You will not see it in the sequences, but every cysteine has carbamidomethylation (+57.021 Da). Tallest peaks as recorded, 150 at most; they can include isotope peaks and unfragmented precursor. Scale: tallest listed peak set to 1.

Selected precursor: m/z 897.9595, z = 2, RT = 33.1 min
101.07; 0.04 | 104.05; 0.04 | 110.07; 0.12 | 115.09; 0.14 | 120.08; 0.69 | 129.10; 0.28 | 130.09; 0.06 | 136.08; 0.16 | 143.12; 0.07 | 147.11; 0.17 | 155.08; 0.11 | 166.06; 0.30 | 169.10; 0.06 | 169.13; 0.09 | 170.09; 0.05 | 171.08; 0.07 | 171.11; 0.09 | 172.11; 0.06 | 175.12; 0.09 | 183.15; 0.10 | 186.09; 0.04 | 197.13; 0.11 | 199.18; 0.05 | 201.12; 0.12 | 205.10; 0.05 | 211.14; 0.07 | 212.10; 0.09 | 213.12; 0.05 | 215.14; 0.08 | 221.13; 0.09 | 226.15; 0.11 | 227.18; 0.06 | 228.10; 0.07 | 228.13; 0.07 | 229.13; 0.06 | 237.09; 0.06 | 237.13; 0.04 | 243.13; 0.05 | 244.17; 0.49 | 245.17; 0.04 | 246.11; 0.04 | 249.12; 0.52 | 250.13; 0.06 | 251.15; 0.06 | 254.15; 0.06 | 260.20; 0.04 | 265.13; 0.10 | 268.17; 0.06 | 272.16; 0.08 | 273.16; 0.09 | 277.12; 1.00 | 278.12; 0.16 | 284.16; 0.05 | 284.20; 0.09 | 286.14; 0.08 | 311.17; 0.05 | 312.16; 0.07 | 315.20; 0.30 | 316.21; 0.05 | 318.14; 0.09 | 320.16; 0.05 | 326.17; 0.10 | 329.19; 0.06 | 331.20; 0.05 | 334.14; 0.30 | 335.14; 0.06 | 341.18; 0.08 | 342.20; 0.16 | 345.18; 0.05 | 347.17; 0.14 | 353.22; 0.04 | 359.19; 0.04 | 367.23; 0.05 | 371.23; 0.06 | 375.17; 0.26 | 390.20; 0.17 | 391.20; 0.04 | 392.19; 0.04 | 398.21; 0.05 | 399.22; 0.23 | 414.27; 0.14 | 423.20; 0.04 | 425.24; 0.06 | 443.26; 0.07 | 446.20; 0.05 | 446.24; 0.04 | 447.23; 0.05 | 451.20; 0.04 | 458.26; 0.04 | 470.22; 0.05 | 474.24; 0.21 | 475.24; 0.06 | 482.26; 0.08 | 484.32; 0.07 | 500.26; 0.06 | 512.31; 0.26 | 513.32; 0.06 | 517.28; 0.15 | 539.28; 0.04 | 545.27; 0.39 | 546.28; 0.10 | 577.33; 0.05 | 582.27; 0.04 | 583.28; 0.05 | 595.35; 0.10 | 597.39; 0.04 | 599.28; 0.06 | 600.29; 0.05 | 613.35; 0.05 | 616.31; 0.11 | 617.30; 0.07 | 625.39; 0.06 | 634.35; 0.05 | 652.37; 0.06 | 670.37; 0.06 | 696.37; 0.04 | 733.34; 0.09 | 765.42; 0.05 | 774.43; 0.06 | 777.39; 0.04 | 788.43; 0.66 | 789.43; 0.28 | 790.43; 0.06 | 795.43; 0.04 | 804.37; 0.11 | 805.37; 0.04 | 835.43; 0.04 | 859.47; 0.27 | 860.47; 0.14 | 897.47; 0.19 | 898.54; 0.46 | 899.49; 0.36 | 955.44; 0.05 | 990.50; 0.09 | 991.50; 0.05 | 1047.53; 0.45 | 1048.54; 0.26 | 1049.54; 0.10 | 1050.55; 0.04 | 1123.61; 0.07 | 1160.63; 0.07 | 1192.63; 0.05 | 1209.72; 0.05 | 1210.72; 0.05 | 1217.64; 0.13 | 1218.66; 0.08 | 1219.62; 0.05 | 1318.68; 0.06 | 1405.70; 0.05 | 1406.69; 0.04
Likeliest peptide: FELSTGIGMAPGGYVAPK [99%]
Elemental formula: C82H127N19O24S
Mass error: +1.2 ppm
Cleavages seen: 14 of 17
Protein: AP-2 complex subunit beta (AP2B1, P63010)
Residues: 694-711
Measured neutral mass: 1793.904 Da
Fragment assignments:
mz,ion
277.12,b2
120.08,imm. F
788.43,y8
249.12,a2
244.17,y2
1047.53,y11
545.27,internal PGGYVA
315.20,y3
789.43,y8 M+1
129.10,y1-18
859.47,y9
375.17,internal PGGY
1048.54,y11 M+1
474.24,internal PGGYV
390.20,b3
147.11,y1
278.12,b2 M+1
136.08,imm. Y
860.47,y9 M+1
414.27,y4
1217.64,y13
201.12,internal LS
155.08,internal PG
226.15,y2-18
546.28,internal PGGYVA M+1
1049.54,y11 M+2
171.11,internal GI
212.10,internal PGG
990.50,y10
215.14,internal EL-28
272.16,internal TGI
1218.66,y13 M+1
228.10,internal STG-18
143.12,internal GI-28
228.13,internal GIG
475.24,internal PGGYV M+1
250.13,a2 M+1
254.15,internal TGI-18
169.10,internal AP
130.09,y1-17
1318.68,y14
790.43,y8 M+2
268.17,internal VAP
991.50,y10 M+1
320.16,internal GYV
634.35,y6
316.21,y3 M+1
243.13,internal EL
577.33,y5
245.17,y2 M+1
246.11,internal STG
1050.55,y11 M+3
359.19,internal LSTG
104.05,imm. M
391.20,internal GYVA

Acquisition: The sample analysed here came from Homo sapiens. Precursors were fragmented using HCD.